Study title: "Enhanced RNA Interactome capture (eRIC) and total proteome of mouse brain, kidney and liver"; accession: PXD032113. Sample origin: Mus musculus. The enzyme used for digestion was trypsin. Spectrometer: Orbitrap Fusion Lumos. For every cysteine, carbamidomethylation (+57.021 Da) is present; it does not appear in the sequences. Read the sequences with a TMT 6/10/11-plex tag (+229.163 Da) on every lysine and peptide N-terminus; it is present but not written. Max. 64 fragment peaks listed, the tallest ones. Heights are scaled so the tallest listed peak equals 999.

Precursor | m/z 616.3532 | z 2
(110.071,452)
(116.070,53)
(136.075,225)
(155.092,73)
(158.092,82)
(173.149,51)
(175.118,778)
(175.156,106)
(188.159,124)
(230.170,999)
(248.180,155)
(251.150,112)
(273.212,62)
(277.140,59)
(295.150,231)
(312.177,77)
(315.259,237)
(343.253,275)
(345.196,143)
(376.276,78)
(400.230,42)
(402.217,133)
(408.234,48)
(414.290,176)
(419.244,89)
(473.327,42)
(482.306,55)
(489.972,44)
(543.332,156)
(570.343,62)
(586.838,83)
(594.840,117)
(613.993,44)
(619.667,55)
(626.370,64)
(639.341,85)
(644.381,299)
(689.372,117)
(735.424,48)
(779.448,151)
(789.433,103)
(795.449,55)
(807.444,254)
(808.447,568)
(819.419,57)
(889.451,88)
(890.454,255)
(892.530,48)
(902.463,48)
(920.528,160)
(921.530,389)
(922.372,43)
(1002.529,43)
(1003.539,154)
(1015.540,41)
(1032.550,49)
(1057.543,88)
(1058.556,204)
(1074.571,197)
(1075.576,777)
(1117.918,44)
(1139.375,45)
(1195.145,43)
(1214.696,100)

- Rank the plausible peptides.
  LAETYLHR 0.99

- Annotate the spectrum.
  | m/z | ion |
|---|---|
| 230.170 | tag ion |
| 175.118 | y1 |
| 110.071 | imm(H) |
| 644.381 | b4 |
| 343.253 | b1 |
| 807.444 | b5 |
| 315.259 | a1 |
| 295.150 | y2-NH3 |
| 136.075 | imm(Y) |
| 414.290 | b2 |
| 920.528 | b6 |
| 543.332 | b3 |
| 779.448 | a5 |
| 689.372 | y5 |
| 789.433 | b5-H2O |
| 889.451 | y7 |
| 158.092 | y1-NH3 |
| 312.177 | y2 |
| 626.370 | b4-H2O |
| 892.530 | a6 |
| 408.234 | y3-NH3 |

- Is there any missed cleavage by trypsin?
  No, none.

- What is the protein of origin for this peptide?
  Probable ATP-dependent RNA helicase DDX6 (Ddx6, P54823), residues 414 to 421.

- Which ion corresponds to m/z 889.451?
  Ion y7 is the peak at m/z 889.451: the last 7 residues (AETYLHR), charge 1+.